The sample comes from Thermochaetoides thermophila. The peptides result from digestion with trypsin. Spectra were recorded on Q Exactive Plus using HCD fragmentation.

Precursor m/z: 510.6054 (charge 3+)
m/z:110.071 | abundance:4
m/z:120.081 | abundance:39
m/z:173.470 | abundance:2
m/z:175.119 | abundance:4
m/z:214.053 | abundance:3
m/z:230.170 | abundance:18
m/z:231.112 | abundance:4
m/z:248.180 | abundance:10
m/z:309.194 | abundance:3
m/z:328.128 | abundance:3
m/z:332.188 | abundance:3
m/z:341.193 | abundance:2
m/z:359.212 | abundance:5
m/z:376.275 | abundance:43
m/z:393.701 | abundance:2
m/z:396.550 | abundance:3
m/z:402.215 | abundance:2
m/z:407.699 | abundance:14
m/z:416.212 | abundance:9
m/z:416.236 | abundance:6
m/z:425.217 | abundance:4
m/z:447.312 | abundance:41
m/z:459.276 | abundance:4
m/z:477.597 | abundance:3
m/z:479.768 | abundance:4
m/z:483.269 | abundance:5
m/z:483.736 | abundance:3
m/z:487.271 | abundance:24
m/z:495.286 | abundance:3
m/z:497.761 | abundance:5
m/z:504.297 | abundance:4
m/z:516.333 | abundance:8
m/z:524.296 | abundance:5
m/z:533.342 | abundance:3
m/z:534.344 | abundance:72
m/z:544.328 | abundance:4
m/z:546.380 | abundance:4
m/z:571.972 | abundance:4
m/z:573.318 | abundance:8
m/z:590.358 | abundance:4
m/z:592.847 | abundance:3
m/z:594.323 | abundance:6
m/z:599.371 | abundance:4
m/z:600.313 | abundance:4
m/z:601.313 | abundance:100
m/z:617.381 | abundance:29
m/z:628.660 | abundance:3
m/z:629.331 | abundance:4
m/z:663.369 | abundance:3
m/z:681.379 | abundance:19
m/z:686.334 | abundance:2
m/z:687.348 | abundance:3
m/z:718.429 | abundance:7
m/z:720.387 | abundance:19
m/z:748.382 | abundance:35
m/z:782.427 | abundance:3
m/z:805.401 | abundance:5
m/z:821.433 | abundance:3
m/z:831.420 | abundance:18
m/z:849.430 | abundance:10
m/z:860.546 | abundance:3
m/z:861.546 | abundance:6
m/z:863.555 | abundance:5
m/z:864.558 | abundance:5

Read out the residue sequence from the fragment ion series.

Taking the precursor at m/z 510.6054 with its charge of 3+, we get a neutral mass of 1528.794 Da.

Starting from water plus a proton (19.018), the y series reads from the C-terminus:
y1 376.275: +357.257 = K(+229.16)
y2 447.312: +71.037 = A
y3 534.344: +87.032 = S
y4 681.379: +147.035 = M(+15.99)
y5 782.427: +101.048 = T
From the final y ion to the full peptide (MH+): 747.37 = a gap (residues unknown)

b series | from N-terminus | start H+ (1.007):
b1 359.212: +358.205 = E with the terminal +229.16
b2 416.236: +57.024 = G
b3 487.271: +71.035 = A
b4 601.313: +114.042 = N
b5 748.382: +147.069 = F
b6 849.430: +101.048 = T

So the match is [TMT6plex]-EGANFTM[Oxidation]SAK[TMT6plex], and its mass works out to 1528.796 Da.

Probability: 0.99
Annotated peaks: y1 at 376.275, y2 at 447.312, y3 at 534.344, y4 at 681.379, y4^2+ at 341.193, y5 at 782.427, b1 at 359.212, b2 at 416.236, b3 at 487.271, b4 at 601.313, b5 at 748.382, b6 at 849.430, y3-H2O at 516.333, y4-CH4SO at 617.381, y4-H2O at 663.369, y4-CH4SO^2+ at 309.194, y4-H2O^2+ at 332.188, y5-CH4SO at 718.429, b6-H2O at 831.420, a3 at 459.276, a4 at 573.318, a5 at 720.387, a6 at 821.433, Imm-F at 120.081, cleaved tag at 230.170